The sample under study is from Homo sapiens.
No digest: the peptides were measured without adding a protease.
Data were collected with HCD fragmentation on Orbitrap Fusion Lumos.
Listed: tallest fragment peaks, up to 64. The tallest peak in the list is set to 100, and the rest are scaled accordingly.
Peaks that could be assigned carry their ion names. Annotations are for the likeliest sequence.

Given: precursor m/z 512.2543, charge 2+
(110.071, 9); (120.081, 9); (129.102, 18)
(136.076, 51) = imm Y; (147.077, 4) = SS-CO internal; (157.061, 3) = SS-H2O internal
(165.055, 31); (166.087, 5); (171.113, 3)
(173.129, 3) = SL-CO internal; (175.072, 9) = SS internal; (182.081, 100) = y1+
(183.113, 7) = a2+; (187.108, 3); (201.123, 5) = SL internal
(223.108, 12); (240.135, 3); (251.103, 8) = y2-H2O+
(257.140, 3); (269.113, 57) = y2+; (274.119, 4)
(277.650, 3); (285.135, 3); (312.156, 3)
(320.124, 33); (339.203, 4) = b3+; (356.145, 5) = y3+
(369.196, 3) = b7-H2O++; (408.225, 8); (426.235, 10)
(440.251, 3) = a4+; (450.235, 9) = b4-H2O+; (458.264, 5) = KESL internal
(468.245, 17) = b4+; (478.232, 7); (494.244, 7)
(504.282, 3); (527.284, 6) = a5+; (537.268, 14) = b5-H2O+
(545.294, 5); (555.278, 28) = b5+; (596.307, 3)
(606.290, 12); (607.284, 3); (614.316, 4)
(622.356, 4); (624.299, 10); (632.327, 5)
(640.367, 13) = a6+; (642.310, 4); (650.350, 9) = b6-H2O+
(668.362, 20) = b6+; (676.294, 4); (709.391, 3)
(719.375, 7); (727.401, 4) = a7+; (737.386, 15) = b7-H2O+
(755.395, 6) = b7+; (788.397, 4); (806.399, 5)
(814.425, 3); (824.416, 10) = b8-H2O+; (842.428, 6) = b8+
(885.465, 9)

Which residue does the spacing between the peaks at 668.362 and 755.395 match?
The distance between the peaks is 87.033, which fits the residue mass of serine (S), 87.032.

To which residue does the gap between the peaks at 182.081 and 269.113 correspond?
A difference of 87.032 is observed; it matches serine (S), residue mass 87.032.

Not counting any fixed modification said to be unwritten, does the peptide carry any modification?
Yes. To be listed: cyclisation to pyroglutamate on the N-terminus.

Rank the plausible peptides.
[-17.0265]-QVKESLSSY
Confidence: 0.95

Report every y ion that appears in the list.
y1, y2 and y3.

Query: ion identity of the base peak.
The signal at m/z 182.081 is annotated y1+: the last residue (Y), charge 1+.